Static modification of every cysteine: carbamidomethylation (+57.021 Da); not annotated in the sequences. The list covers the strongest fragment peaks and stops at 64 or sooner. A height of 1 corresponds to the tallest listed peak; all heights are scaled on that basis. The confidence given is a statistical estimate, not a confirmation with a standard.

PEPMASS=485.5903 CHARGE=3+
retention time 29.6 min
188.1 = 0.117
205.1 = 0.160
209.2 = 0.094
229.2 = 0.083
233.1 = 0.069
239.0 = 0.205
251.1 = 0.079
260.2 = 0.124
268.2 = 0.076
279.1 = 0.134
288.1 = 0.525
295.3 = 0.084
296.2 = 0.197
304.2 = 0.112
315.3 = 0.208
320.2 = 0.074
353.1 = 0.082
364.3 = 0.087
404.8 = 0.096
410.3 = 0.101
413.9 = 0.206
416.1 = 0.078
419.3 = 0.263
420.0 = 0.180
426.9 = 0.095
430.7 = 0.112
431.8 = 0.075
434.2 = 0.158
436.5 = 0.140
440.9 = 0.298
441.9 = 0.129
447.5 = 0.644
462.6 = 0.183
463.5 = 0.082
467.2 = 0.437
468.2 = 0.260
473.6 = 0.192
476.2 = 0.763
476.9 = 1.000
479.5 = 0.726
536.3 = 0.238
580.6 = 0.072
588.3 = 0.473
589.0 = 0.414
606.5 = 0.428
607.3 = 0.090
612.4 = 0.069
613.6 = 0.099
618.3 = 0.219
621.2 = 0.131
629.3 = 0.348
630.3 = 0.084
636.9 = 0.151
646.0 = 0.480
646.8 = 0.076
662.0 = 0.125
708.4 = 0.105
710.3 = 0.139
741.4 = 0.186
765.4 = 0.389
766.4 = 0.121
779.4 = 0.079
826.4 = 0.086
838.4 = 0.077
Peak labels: y2 +LF (279.1), y5 +PPR (629.3), y5^2+ (315.3), y7^2+ +AH (419.3), y8^2+ +D (476.9), y10^2+ +KM (606.5), y11^3+ +K (447.5), b5 (618.3), b7 +AH (826.4), b7^2+ (413.9), b8^2+ +P (462.6), b10^2+ +PR (589.0), y5-NH3 (612.4), b7-H2O^2+ or y10^3+ (404.8), prec-H2O^3+ (479.5), y5 13C (630.3)
Candidate sequences:
- DKKMDAHPPRLF, probability 99%
Modified residues: none; Calculated mass: 1453.7500 Da; Precursor mass error: -0.6 ppm; Intensity explained: 38%; Bonds covered: 7 of 11; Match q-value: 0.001; Specificity: one end was not made by the enzyme; Residues the ladder does not order: K3-M4, A6-H7, P9-R10, L11-F12

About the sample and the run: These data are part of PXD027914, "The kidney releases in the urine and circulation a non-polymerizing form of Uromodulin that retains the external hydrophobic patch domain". Biological source: Homo sapiens. Cleavage enzyme: chymotrypsin. Fragmentation by CID. MS2 resolution: low (0.5 m/z tolerance).